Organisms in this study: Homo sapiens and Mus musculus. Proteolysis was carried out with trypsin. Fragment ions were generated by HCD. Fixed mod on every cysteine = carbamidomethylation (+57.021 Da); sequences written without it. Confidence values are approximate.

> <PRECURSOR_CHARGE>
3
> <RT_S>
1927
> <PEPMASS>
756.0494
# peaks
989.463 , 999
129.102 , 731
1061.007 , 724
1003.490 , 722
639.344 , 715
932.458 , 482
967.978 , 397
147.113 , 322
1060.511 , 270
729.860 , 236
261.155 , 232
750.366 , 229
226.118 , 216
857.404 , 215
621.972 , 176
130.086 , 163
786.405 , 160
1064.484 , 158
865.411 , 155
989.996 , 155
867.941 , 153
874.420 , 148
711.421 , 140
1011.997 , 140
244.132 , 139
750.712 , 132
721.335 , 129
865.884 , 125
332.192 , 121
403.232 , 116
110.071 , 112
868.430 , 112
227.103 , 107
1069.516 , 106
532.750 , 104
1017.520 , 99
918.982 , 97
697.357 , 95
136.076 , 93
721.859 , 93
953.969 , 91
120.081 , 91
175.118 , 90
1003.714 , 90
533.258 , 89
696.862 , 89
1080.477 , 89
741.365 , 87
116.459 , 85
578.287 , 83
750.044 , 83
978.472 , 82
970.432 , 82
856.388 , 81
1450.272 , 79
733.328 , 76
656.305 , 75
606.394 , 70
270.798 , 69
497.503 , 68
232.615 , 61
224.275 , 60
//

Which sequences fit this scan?
SRHHLQDDVRVDLYEAANK
Match confidence: 99%

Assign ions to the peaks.
y1 (147.113); y2 (261.155); y3 (332.192); y4 (403.232); y11^2+ (639.344); y12^2+ (696.862); y17^2+ (1011.997); b7 (874.420); b8 (989.463); b12^2+ (729.860); b13^2+ (786.405); b14^2+ (867.941); b15^2+ (932.458); b16^2+ (967.978); b17^2+ (1003.490); b18^2+ (1060.511); y1-H2O (129.102); y1-NH3 (130.086); y2-NH3 (244.132); b7-NH3 (857.404); precursor-H2O^3+ (750.044); precursor-NH3^3+ (750.366); H immonium (110.071); Y immonium (136.076); y12^2+ isotope (697.357)

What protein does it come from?
Prostaglandin E synthase 2 (Ptges2, Q8BWM0, Mus musculus), residues 294 to 312.

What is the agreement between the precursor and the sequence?
Calc. m/z 756.0490, error +0.6 ppm.

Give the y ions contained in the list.
y1, y2, y3, y4, y11, y12 and y17.

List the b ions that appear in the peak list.
b7, b8, b12, b13, b14, b15, b16, b17 and b18.